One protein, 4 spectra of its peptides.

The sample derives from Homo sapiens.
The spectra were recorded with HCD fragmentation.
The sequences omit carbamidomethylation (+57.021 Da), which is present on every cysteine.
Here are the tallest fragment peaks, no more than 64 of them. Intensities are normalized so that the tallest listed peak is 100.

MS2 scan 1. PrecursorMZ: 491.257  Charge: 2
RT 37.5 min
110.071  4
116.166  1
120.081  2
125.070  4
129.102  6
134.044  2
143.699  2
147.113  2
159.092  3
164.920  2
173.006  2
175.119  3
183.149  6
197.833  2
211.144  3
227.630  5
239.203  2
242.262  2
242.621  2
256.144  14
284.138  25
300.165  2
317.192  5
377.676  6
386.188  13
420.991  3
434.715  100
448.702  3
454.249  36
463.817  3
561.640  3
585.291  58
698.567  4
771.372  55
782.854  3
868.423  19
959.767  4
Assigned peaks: 175.119 y1 +R, 317.192 y3 +AA, 454.249 y4 +H, 227.630 y4^2, 585.291 y5 +M, 771.372 y6 +W, 386.188 y6^2, 868.423 y7 +P, 434.715 y7^2, 211.144 b2 +IP, 300.165 y3-NH3, 377.676 y6-NH3^2, 183.149 a2, 256.144 internal PW-CO, 284.138 internal PW, 110.071 immonium H, 159.092 immonium W
Peptide call: IPWMHAAR 99%

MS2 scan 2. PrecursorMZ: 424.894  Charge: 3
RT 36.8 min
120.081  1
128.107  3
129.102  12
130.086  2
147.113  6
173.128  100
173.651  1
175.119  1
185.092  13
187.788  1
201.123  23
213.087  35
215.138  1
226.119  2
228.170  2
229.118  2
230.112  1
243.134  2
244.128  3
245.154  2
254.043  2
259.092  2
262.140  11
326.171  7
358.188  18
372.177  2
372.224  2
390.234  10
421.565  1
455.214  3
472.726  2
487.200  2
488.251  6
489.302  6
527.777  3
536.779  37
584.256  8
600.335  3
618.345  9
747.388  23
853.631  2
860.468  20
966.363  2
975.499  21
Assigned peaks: 147.113 y1 +K, 262.140 y2 +D, 390.234 y3 +K, 489.302 y4 +V, 245.154 y4^2, 618.345 y5 +E, 747.388 y6 +E, 860.468 y7 +I, 975.499 y8 +D, 488.251 y8^2, 536.779 y9^2 +P, 358.188 y9^3, 201.123 b2 +SL, 129.102 y1-H2O, 130.086 y1-NH3, 244.128 y2-H2O, 372.224 y3-H2O, 600.335 y5-H2O, 527.777 y9-H2O^2, 173.128 a2, 185.092 internal PD-CO, 213.087 internal PD, 215.138 internal IE-CO, 228.170 internal VK, 229.118 internal DI, 243.134 internal IE, 259.092 internal EE, 326.171 internal LPD, 372.177 internal IEE, 455.214 internal PDIE, 487.200 internal DIEE, 584.256 internal PDIEE
Peptide call: SLPDIEEVKDK 99%

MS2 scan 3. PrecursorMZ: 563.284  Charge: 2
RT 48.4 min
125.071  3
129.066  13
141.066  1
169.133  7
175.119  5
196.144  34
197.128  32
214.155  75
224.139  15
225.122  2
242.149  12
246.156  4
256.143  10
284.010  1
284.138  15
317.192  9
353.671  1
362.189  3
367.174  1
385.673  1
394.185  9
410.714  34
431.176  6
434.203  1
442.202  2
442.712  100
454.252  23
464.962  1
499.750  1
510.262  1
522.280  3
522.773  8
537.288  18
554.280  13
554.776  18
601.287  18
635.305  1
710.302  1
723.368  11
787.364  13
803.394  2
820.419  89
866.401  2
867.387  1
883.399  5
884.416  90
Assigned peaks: 175.119 y1 +R, 246.156 y2 +A, 317.192 y3 +A, 454.252 y4 +H, 601.287 y5 +M(+15.99), 787.364 y6 +W, 394.185 y6^2, 884.416 y7 +P, 442.712 y7^2, 242.149 b2 +QI, 537.288 y5-CH4SO, 723.368 y6-CH4SO, 362.189 y6-CH4SO^2, 385.673 y6-NH3^2, 820.419 y7-CH4SO, 867.387 y7-NH3, 410.714 y7-CH4SO^2, 434.203 y7-NH3^2, 224.139 b2-H2O, 225.122 b2-NH3, 214.155 a2, 554.280 p-H2O^2, 554.776 p-NH3^2, 256.143 internal PW-CO, 284.138 internal PW, 431.176 internal PWM(+15.99), 710.302 internal PWM(+15.99)HAA
Peptide call: QIPWM(+15.99)HAAR 99%

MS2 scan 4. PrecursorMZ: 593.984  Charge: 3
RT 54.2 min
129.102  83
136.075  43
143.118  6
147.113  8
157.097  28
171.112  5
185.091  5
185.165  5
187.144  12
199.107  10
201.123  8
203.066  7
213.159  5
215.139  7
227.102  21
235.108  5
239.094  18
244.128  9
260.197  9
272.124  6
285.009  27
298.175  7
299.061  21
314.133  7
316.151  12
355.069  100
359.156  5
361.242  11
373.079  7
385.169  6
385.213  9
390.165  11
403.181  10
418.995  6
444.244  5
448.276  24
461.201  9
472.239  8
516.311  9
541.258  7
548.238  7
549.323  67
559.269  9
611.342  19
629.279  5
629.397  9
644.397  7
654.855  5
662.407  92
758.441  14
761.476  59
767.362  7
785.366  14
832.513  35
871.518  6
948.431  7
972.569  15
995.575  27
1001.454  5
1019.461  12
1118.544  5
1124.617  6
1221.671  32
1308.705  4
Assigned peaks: 147.113 y1 +K, 260.197 y2 +I, 361.242 y3 +T, 448.276 y4 +S, 549.323 y5 +T, 662.407 y6 +L, 761.476 y7 +V, 832.513 y8 +A, 995.575 y9 +Y, 1124.617 y10 +E, 1221.671 y11 +P, 611.342 y11^2, 1308.705 y12 +S, 654.855 y12^2, 157.097 b2 +GV, 244.128 b3 +S, 359.156 b4 +D, 472.239 b5 +L, 559.269 b6 +S, 785.366 b8 +PE, 948.431 b9 +Y, 1019.461 b10 +A, 1118.544 b11 +V, 644.397 y6-H2O, 541.258 b6-H2O, 767.362 b8-H2O, 1001.454 b10-H2O, 129.102 a2, 444.244 a5, 143.118 internal AV-CO, 171.112 internal AV, 185.091 internal SP, 185.165 internal VL-CO, 187.144 internal LT-CO, 199.107 internal PE-CO, 201.123 internal LS, 203.066 internal SD, 213.159 internal VL, 215.139 internal LT, 227.102 internal PE, 235.108 internal YA, 298.175 internal LSP, 314.133 internal SPE, 316.151 internal SDL, 390.165 internal PEY, 403.181 internal SDLS, 461.201 internal PEYA, 136.075 immonium Y
Peptide call: GVSDLSPEYAVLTSTIK 99%

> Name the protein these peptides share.
Interferon regulatory factor 2 (IRF2, P14316).

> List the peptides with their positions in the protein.
QIPWMHAAR (35-43), IPWMHAAR (36-43), SLPDIEEVKDK (87-97), GVSDLSPEYAVLTSTIK (150-166).

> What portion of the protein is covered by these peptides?
11%, that is 37 of 349 residues.